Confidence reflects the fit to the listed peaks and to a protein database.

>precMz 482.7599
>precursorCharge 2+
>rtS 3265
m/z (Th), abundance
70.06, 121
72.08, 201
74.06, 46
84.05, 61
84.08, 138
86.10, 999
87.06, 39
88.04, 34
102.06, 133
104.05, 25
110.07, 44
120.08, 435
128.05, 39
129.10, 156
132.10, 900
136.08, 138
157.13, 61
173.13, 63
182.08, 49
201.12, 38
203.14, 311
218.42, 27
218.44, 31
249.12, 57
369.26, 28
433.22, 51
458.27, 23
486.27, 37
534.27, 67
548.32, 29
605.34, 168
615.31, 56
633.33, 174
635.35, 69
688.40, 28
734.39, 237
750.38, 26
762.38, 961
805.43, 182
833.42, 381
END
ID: FERTVEAL, confident, 99%
Modifications: none; Monoisotopic mass: 963.5025 Da; Matched intensity: 83%; From protein: Solute carrier family 25 member 3 (SLC25A3, Q00325); Protein's organism: Homo sapiens; Measured neutral mass: 963.505 Da; Residues the ladder does not order: F1-E2
Fragment ions: imm(L/I) = 86.10 | b6 = 762.38 | y1 = 132.10 | imm(F) = 120.08 | b7 = 833.42 | y2 = 203.14 | a6 = 734.39 | imm(V) = 72.08 | a7 = 805.43 | b5 = 633.33 | a5 = 605.34 | imm(E) = 102.06 | b4 = 534.27 | internal TV-CO = 173.13 | imm(E-H2O) = 84.05 | a2 = 249.12 | b3 = 433.22 | imm(T) = 74.06 | internal TV = 201.12 | internal ERTV = 486.27 | y6 = 688.40

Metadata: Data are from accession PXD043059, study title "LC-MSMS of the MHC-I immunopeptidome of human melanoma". The sample was taken from Homo sapiens. Sample conditions: extract: MHC class I immunoprecipitated peptides. A protease was not used on the sample before the peptides were measured. The spectra were recorded on orbitrap.